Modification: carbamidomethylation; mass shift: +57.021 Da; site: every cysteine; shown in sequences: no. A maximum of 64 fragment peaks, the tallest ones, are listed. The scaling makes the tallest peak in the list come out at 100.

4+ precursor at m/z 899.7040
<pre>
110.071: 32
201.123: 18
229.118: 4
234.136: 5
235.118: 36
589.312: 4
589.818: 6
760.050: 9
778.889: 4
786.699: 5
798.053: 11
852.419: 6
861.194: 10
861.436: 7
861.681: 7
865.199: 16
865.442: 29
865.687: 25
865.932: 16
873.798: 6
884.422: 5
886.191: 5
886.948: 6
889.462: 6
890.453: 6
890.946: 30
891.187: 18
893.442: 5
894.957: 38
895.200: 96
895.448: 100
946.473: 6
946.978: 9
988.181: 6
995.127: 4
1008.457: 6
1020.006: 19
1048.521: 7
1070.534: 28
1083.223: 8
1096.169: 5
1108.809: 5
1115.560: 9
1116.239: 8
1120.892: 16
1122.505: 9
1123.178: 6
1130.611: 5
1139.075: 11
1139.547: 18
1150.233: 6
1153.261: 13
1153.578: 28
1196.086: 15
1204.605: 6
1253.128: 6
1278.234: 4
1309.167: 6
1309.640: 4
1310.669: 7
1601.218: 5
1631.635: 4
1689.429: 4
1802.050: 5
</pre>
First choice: HPNGTQETILLNHTFNETQIEWFRAGSALNR via the M+1 peak
How sure: fairly confident
Competing matches: none close
Backbone bonds with an ion: 10 of 30
From protein: Aconitate hydratase, mitochondrial (ACO2, Q99798)
Location: 744-774
Species: Homo sapiens
Precursor neutral mass: 3594.787 Da (M+1 peak)
Residues whose order the peaks leave open: N3-I9, E17-E21, W22-R31
Peaks accounted for:
<pre>
110.071: 32 [imm(H)]
201.123: 18 [?]
229.118: 4 [?]
234.136: 5 [?]
235.118: 36 [b2]
589.312: 4 [y10(2+)]
589.818: 6 [y10(2+) iso1]
760.050: 9 [?]
778.889: 4 [b14(2+)]
786.699: 5 [?]
798.053: 11 [?]
852.419: 6 [b15(2+)]
861.194: 10 [?]
861.436: 7 [?]
861.681: 7 [?]
865.199: 16 [?]
865.442: 29 [?]
865.687: 25 [?]
865.932: 16 [?]
873.798: 6 [?]
884.422: 5 [?]
886.191: 5 [?]
886.948: 6 [?]
889.462: 6 [y15(2+)]
890.453: 6 [?]
890.946: 30 [?]
891.187: 18 [?]
893.442: 5 [?]
894.957: 38 [parent-H2O(4+)]
895.200: 96 [parent-NH3(4+)]
895.448: 100 [parent-NH3(4+) iso1]
946.473: 6 [y16(2+)]
946.978: 9 [y16(2+) iso1]
988.181: 6 [?]
995.127: 4 [?]
1008.457: 6 [?]
1020.006: 19 [y17(2+)]
1048.521: 7 [?]
1070.534: 28 [y18(2+)]
1083.223: 8 [?]
1096.169: 5 [?]
1108.809: 5 [?]
1115.560: 9 [?]
1116.239: 8 [?]
1120.892: 16 [y29(3+)]
1122.505: 9 [?]
1123.178: 6 [?]
1130.611: 5 [?]
1139.075: 11 [y19(2+)]
1139.547: 18 [?]
1150.233: 6 [?]
1153.261: 13 [y30(3+)]
1153.578: 28 [?]
1196.086: 15 [y20(2+)]
1204.605: 6 [?]
1253.128: 6 [?]
1278.234: 4 [?]
1309.167: 6 [y22(2+)]
1309.640: 4 [?]
1310.669: 7 [?]
1601.218: 5 [?]
1631.635: 4 [?]
1689.429: 4 [?]
1802.050: 5 [?]
</pre>

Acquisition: The sample comes from Homo sapiens. The peptides come from proteins digested with trypsin. Precursor fragmentation: HCD.